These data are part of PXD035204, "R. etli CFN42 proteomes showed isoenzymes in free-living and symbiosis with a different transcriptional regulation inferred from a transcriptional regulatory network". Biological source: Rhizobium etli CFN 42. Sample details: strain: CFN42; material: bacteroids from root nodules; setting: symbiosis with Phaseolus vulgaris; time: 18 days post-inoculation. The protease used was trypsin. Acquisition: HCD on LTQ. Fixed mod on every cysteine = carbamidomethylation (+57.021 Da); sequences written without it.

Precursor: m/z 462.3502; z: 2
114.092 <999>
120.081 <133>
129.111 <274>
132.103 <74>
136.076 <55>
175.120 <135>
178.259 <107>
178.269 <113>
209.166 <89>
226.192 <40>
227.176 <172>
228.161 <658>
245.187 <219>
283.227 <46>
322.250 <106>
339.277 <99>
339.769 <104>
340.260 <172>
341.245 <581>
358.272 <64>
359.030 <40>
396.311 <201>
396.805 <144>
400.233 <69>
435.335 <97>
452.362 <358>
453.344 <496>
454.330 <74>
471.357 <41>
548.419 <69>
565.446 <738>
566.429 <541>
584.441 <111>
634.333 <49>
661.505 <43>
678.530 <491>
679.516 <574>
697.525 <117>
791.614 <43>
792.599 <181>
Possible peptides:
  LLILLILI - 25%
  ILLLLLLL - 25%
  LLLIILIL - 25%
  LLIILILI - 25%
Peak identities, assuming the first: 114.092 is y1-H2O | 132.103 is y1 | 209.166 is b2-H2O | 227.176 is b2 | 245.187 is y2 | 322.250 is b3-H2O | 340.260 is b3 | 358.272 is y3 | 435.335 is b4-H2O | 453.344 is b4 | 471.357 is y4 | 548.419 is b5-H2O | 566.429 is b5 | 584.441 is y5 | 661.505 is b6-H2O | 679.516 is b6 | 697.525 is y6 | 792.599 is b7